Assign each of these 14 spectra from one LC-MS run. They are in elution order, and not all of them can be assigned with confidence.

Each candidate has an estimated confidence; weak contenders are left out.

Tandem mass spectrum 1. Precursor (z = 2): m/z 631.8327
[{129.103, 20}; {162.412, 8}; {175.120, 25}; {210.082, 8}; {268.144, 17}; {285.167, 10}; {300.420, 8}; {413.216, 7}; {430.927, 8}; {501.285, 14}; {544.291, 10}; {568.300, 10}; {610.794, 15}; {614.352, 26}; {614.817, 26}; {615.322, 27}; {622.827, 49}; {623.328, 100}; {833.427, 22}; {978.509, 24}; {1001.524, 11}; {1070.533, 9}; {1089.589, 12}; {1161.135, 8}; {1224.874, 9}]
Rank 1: QRYATVNPASR (moderate, 80%)
Measured neutral mass: 1261.651 Da
Annotated peaks: 175.120 (y1); 268.144 (b2-NH3); 285.167 (b2); 413.216 (y4-NH3); 544.291 (y5); 622.827 (precursor-H2O 2+); 623.328 (precursor-NH3 2+); 833.427 (b7); 978.509 (y9); 1001.524 (b9); 1070.533 (b10-H2O)

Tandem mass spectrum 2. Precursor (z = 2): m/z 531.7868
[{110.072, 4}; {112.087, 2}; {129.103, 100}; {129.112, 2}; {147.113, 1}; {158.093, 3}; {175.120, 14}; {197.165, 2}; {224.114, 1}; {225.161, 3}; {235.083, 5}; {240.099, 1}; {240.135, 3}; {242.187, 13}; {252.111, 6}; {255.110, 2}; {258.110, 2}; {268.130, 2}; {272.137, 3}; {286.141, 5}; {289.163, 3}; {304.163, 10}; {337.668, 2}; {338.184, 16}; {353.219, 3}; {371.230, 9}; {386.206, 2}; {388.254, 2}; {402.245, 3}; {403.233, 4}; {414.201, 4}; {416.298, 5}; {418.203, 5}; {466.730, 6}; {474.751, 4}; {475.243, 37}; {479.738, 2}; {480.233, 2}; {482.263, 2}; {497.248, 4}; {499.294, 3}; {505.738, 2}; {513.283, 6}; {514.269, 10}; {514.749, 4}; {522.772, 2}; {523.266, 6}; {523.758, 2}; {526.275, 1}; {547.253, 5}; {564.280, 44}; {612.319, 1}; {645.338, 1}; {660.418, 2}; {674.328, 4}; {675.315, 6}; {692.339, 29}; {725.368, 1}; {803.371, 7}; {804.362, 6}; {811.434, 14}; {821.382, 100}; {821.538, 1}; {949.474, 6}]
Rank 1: not identified
Measured neutral mass: 1061.559 Da

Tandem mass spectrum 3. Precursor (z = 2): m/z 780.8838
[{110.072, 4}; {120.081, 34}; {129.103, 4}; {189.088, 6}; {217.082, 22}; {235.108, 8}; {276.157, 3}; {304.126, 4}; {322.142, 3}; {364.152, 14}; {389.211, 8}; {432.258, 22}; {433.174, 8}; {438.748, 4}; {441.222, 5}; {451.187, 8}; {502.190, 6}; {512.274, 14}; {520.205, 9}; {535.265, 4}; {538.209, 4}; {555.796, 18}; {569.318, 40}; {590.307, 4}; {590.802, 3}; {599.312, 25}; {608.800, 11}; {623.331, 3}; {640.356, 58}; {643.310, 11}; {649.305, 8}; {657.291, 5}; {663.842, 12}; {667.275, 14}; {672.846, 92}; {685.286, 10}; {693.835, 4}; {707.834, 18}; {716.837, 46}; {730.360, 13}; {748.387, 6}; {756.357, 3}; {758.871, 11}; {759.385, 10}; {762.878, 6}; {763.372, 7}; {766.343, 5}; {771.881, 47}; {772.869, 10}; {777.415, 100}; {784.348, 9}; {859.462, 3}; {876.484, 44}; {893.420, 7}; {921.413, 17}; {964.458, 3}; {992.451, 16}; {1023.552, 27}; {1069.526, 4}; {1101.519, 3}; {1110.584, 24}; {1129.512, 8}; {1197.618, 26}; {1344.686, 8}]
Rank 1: unknown
Measured neutral mass: 1559.753 Da

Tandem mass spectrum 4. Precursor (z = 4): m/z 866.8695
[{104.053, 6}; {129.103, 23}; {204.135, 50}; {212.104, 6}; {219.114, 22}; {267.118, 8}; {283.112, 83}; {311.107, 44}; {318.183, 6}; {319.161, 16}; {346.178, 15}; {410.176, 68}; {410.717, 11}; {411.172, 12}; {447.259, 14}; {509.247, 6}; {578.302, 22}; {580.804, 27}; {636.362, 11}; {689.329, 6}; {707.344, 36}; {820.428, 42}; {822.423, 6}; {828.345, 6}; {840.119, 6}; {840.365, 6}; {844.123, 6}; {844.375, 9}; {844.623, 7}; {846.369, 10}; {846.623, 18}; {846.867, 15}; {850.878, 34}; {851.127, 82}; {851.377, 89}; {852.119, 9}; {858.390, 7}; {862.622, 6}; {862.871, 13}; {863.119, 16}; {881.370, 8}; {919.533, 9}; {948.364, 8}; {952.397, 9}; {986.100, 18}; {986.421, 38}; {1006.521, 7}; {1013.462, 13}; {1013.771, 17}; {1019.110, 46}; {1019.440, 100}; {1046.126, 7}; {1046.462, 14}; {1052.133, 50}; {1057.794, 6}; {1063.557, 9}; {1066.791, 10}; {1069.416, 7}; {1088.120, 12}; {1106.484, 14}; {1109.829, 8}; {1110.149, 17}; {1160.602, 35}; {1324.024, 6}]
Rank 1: unknown
Measured neutral mass: 3463.449 Da

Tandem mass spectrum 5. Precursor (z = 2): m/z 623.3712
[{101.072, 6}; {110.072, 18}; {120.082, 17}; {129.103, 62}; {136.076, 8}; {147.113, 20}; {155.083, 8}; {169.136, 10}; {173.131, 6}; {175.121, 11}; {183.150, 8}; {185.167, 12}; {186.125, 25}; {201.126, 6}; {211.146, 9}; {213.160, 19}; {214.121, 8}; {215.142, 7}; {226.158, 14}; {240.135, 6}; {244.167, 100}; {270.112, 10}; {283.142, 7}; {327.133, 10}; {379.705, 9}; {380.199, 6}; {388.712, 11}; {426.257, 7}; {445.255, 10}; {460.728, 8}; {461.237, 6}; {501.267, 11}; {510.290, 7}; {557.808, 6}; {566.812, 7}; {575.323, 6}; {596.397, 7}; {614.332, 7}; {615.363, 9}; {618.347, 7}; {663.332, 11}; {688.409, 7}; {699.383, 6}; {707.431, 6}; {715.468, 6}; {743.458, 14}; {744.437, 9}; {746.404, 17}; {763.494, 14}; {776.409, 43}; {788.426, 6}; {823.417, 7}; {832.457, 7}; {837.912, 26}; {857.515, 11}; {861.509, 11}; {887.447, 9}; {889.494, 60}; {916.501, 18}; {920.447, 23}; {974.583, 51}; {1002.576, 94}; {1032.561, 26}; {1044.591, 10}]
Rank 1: GRAGGYTLLLPK (moderate, 70%)
Measured neutral mass: 1244.728 Da
Annotated peaks: 129.103 (y1-H2O); 136.076 (immonium Y); 147.113 (y1); 226.158 (y2-H2O); 244.167 (y2); 379.705 (b8-H2O 2+); 380.199 (b8-NH3 2+); 388.712 (b8 2+); 445.255 (b9 2+); 663.332 (b7); 776.409 (b8); 889.494 (b9); 974.583 (a10); 1002.576 (b10)

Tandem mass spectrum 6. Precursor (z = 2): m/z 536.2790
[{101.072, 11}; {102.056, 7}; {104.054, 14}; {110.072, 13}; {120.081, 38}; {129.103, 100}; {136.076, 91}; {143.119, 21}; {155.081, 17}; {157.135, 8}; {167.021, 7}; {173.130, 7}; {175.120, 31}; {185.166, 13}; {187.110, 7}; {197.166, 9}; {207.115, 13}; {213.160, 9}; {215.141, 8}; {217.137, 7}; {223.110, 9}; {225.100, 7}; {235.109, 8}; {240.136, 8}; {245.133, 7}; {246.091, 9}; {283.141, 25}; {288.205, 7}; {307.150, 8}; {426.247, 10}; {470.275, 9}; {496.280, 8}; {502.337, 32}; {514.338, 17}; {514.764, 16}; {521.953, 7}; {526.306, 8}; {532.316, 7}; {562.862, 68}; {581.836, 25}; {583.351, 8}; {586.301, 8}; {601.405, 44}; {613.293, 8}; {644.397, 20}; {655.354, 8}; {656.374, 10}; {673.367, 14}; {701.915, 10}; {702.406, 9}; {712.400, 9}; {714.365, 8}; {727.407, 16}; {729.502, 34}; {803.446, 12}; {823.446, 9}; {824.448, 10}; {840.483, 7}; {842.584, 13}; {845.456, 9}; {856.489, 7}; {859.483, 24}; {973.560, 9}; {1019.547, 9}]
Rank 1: MDLEITPPR (moderate, 65%)
Measured neutral mass: 1070.543 Da
Annotated peaks: 102.056 (immonium E); 104.054 (immonium M); 175.120 (y1); 470.275 (y4); 583.351 (y5); 712.400 (y6)
Probable second peptide in the scan: KIEKELDYPGQIKVTIIR [z=4] - 288.205 (y2); 502.337 (y4); 601.405 (y5); 729.502 (y6); 842.584 (y7); 1019.547 (b8)

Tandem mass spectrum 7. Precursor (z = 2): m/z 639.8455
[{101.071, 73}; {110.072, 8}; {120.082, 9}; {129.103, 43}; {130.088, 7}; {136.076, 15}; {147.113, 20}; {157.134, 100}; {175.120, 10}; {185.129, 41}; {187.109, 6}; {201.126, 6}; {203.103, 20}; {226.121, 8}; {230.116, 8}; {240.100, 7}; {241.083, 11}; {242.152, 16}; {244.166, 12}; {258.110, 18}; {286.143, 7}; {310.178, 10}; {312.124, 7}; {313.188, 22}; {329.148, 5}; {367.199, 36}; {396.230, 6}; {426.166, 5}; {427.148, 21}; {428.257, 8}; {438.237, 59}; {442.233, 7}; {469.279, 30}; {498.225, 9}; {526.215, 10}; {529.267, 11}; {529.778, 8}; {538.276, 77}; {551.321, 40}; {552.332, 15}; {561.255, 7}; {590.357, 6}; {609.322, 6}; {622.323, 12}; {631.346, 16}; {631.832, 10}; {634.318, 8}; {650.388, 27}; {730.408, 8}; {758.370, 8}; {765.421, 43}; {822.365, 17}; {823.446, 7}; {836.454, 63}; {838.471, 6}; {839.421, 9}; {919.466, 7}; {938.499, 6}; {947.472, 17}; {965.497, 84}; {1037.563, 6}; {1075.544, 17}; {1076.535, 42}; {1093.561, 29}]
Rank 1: none found
Measured neutral mass: 1277.676 Da

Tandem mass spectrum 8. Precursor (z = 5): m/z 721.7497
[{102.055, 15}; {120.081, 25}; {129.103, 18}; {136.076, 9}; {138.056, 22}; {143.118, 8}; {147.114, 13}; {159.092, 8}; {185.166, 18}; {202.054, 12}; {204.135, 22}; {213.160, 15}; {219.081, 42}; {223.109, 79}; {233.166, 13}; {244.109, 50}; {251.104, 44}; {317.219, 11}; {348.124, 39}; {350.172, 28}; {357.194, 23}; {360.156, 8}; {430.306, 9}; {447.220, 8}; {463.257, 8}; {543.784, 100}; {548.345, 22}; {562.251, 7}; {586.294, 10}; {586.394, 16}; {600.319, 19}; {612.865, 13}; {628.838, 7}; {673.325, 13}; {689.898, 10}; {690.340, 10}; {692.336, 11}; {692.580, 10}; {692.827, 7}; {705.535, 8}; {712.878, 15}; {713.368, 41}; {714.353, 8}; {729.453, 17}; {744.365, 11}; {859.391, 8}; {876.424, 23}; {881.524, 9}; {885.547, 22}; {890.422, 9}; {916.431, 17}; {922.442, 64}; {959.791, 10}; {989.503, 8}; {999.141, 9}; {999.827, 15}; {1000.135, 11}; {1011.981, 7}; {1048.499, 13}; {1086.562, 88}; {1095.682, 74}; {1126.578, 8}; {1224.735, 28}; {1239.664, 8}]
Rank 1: none found
Measured neutral mass: 3603.712 Da
Several fragments fit a peptide of similar m/z: AM[+15.9949]EPLGVEAVIIGK [z=2] - 147.114 (y1); 204.135 (y2); 219.081 (b2); 317.219 (y3); 348.124 (b3); 430.306 (y4); 714.353 (b7); 729.453 (y7); 1095.682 (y11); 1126.578 (b11); 1239.664 (b12)

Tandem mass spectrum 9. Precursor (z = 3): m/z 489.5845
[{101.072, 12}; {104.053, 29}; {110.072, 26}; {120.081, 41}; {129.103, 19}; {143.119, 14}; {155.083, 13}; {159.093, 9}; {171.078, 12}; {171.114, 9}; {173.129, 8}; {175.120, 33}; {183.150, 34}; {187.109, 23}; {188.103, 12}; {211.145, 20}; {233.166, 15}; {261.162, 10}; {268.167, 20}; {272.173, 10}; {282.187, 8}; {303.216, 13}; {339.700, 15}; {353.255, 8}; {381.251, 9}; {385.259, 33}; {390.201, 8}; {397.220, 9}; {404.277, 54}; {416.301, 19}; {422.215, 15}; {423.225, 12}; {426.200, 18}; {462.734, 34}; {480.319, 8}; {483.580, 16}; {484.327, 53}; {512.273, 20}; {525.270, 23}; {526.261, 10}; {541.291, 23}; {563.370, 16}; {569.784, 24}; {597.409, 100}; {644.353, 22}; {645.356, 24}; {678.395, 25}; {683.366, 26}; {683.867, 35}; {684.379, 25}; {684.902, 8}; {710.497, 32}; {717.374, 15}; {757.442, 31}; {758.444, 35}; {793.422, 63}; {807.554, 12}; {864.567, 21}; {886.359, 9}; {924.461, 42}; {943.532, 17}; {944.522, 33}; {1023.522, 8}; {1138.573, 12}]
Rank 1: no peptide assigned
Measured neutral mass: 1465.732 Da

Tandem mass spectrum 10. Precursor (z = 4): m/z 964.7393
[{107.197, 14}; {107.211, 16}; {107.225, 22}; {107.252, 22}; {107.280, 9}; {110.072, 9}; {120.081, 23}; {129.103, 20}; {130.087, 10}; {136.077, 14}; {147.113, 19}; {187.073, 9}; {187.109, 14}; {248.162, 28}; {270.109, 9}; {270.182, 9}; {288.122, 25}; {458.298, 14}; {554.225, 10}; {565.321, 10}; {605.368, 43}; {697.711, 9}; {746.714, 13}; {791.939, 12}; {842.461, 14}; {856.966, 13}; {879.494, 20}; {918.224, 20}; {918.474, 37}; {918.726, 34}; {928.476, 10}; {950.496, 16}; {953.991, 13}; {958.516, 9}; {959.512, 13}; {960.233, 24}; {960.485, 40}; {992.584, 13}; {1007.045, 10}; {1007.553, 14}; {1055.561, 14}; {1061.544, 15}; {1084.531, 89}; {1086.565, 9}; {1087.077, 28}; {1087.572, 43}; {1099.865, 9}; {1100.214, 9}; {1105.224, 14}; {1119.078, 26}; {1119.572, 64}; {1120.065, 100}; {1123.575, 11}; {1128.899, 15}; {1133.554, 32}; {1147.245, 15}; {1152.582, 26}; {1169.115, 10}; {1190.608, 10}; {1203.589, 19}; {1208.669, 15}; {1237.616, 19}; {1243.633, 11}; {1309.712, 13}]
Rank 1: ADTIAAMGLTEQEYRDRLNSRWQGPYLDFPLTK (high, 90%)
Error: +6.0 ppm | Measured neutral mass: 3854.928 Da
Annotated peaks: 120.081 (immonium F); 129.103 (y1-H2O); 130.087 (y1-NH3); 136.077 (immonium Y); 147.113 (y1); 187.073 (b2); 248.162 (y2); 270.109 (b3-H2O); 288.122 (b3); 458.298 (y4); 605.368 (y5); 697.711 (y17 3+); 918.224 (y31 4+); 918.474 (y31 4+ 13C); 918.726 (y31 4+ 13C2); 959.512 (y16-NH3 2+); 960.233 (precursor-H2O 4+); 960.485 (precursor-NH3 4+); 1061.544 (y26 3+); 1084.531 (b28 3+); 1105.224 (y27 3+); 1128.899 (y28 3+); 1133.554 (b29 3+); 1152.582 (y29 3+); 1203.589 (b31 3+)

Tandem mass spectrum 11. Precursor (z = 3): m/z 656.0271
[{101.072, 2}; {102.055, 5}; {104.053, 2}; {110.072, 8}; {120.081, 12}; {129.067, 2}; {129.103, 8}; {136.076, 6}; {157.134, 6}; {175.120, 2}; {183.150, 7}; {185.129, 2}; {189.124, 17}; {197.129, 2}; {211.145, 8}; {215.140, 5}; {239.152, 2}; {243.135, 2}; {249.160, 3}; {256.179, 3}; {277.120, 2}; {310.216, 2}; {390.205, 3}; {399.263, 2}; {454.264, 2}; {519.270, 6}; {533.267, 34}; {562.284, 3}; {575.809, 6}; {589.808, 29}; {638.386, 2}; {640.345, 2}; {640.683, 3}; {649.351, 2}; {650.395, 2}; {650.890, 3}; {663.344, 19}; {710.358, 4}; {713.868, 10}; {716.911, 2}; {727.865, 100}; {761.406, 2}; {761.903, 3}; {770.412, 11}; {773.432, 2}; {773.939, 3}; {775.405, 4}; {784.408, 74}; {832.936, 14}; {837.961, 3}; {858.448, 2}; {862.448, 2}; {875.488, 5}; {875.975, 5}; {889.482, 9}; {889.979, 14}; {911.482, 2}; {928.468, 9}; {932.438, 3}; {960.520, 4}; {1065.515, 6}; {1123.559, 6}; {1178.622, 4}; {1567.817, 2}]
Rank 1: unknown
Measured neutral mass: 1965.059 Da

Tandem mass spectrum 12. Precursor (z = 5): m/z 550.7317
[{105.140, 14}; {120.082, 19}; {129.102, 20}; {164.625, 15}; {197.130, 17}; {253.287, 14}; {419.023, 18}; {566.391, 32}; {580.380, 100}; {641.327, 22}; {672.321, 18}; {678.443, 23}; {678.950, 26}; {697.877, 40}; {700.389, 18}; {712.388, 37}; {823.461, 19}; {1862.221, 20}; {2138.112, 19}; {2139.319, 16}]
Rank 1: ILDKIPRLPLPVIENMVKEFGSLK (low, 60%)
Measured neutral mass: 2748.622 Da
Annotated peaks: 120.082 (immonium F); 129.102 (y1-H2O); 197.130 (internal PV); 580.380 (b10 2+); 641.327 (y11 2+); 678.443 (b12 2+); 678.950 (b12 2+ 13C); 697.877 (y12 2+)

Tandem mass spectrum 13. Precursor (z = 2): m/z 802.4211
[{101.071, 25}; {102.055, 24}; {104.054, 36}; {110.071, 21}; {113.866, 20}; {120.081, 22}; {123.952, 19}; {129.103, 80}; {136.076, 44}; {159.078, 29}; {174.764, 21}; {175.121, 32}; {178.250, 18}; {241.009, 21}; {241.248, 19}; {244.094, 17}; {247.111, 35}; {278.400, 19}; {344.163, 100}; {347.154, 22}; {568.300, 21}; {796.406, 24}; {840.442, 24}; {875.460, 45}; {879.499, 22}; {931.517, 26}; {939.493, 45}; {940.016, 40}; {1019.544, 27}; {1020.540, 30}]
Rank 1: no reliable match
Measured neutral mass: 1602.828 Da

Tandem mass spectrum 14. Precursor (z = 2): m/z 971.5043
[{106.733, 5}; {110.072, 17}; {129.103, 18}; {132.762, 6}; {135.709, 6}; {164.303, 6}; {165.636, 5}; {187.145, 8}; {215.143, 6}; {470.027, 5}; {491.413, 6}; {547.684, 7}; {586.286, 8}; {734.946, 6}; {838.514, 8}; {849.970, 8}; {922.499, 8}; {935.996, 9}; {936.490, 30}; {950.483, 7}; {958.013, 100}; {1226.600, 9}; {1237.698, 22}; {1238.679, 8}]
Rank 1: not identified
Measured neutral mass: 1940.994 Da

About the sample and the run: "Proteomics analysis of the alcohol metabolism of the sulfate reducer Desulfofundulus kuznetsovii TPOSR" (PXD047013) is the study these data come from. Organism of origin: Desulfofundulus sp. TPOSR. Recorded for this sample: strain: TPOSR (DSM 110707); genome: GCF_011393055.1; material: cells; treatment: lactate (20 mM) as electron donor; time: mid-exponential phase. Digestion was done with trypsin. Spectra were recorded on Orbitrap Exploris 480 using HCD fragmentation.